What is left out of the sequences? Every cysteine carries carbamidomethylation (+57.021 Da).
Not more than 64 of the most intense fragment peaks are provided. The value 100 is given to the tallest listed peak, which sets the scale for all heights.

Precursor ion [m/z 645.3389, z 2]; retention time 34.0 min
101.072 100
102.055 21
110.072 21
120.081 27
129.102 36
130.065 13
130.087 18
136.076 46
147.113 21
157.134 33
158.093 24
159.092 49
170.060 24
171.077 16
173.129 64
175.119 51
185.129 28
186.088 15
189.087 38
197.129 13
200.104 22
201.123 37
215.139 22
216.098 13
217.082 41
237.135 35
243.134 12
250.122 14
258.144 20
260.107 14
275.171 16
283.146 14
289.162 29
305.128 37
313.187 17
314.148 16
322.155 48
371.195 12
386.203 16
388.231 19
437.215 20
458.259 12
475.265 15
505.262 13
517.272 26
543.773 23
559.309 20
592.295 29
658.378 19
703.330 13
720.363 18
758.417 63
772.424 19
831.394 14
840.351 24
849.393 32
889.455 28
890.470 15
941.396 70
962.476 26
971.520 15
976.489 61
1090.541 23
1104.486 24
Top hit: LAQSMIQEVGGR with an M+1 precursor - good
PTMs: none
Monoisotopic mass: 1287.6605 Da
Explained intensity: 31%
Bonds covered: 8 of 11
Residues the ladder does not order: L1-A2, I6-Q7
Ions assigned:
101.072 imm Q
102.055 imm E
157.134 a2
158.093 y1-NH3
175.119 y1
185.129 b2
289.162 y3
313.187 b3
371.195 y7-NH3²⁺
388.231 y4
517.272 y5
543.773 y10-H2O²⁺
758.417 y7
889.455 y8
976.489 y9
Apparently also in the isolation window: KSEITVNAQLEQSTEQK, 3+, precursor 645.00. Ions: y1 147.113, y2 275.171, b4 458.259, y4 505.262, b5 559.309, y5 592.295, b6 658.378, b7 772.424, y7 849.393, y8 962.476, b9 971.520, y9 1090.541

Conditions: Proteolytic enzyme: trypsin. Fragmentation type: HCD.